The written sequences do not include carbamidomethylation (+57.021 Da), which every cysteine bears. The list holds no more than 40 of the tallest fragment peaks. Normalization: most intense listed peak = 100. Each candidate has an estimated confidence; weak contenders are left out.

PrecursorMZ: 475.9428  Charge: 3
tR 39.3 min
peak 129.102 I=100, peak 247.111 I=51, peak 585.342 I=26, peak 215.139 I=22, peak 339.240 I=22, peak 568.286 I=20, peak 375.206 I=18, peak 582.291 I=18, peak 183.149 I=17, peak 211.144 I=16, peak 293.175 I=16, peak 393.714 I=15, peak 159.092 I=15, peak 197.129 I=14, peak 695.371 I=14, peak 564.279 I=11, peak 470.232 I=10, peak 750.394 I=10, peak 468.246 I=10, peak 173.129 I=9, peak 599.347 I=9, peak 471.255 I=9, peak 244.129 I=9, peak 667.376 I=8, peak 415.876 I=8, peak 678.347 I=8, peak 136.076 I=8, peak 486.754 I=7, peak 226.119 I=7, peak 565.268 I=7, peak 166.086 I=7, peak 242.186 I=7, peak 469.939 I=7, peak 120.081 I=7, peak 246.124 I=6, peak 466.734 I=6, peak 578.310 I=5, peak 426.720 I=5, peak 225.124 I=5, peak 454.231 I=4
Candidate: ELDKNLKPIKPM
P(correct): 90%
Chemical formula: C64H112N16O18S; Precursor mass error: +0.3 ppm; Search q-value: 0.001
What each peak is:
- y2, 247.11
- y5, 585.34
- a2, 215.14
- internal LKP, 339.24
- y3, 375.21
- b5-H2O, 582.29
- y5²⁺, 293.18
- b6-H2O, 695.37
- b4-H2O, 468.25
- y4-NH3, 471.26
- precursor-H2O³⁺, 469.94
- b2-H2O, 225.12

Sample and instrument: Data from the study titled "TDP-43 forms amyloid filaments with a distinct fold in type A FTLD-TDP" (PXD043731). The sample was taken from Homo sapiens. Proteins were proteolysed with chymotrypsin. Acquisition: HCD on Orbitrap Eclipse.